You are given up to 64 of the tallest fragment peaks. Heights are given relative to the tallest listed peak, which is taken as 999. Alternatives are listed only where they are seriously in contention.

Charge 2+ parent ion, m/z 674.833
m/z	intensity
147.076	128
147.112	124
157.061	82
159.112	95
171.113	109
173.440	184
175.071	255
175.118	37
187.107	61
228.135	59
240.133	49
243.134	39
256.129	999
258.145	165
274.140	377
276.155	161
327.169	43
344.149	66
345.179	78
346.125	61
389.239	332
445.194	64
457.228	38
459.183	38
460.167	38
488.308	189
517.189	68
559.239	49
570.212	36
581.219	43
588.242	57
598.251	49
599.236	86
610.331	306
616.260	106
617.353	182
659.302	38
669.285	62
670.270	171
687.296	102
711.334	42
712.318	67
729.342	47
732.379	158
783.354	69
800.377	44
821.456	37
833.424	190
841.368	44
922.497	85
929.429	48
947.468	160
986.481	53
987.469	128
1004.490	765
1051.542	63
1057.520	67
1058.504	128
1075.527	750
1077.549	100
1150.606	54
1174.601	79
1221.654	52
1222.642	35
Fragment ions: y1 +K at 147.112 | y2 +E at 276.155 | y3 +I at 389.239 | y4 +V at 488.308 | y5 +E at 617.353 | y6 +D at 732.379 | y7 +T at 833.424 | y8 +N at 947.468 | y9 +G at 1004.490 | y10 +A at 1075.527 | y11 +V at 1174.601 | b2 +SS at 175.071 | b3 +V at 274.140 | b4 +A at 345.179 | y2-H2O at 258.145 | y9-H2O at 986.481 | y9-NH3 at 987.469 | y10-H2O at 1057.520 | y10-NH3 at 1058.504 | b2-H2O at 157.061 | b3-H2O at 256.129 | b4-H2O at 327.169 | a2 at 147.076 | int(SV-CO) at 159.112 | int(VA) at 171.113 | int(SV) at 187.107 | int(VAG) at 228.135 | int(IE) at 243.134 | int(TDE) at 346.125 | int(TDEV) at 445.194 | int(DEVI) at 457.228 | int(NTDE) at 460.167
Suggested sequence: SSVAGNTDEVIEK
Est. probability: 0.99
Calculated monoisotopic mass: 1347.6518 Da
Explained intensity: 73%
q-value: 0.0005
Protein match: Pyruvate kinase (pyk, Q180P2)
Residues: 423-435

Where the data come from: Sample origin: Clostridioides difficile 630. Conditions of this sample: strain: 630; material: cell lysate; extract: RNA-bait pull-down eluate (streptavidin beads). Peptides were generated by digestion with trypsin. MS/MS on Orbitrap Fusion, fragmentation by HCD.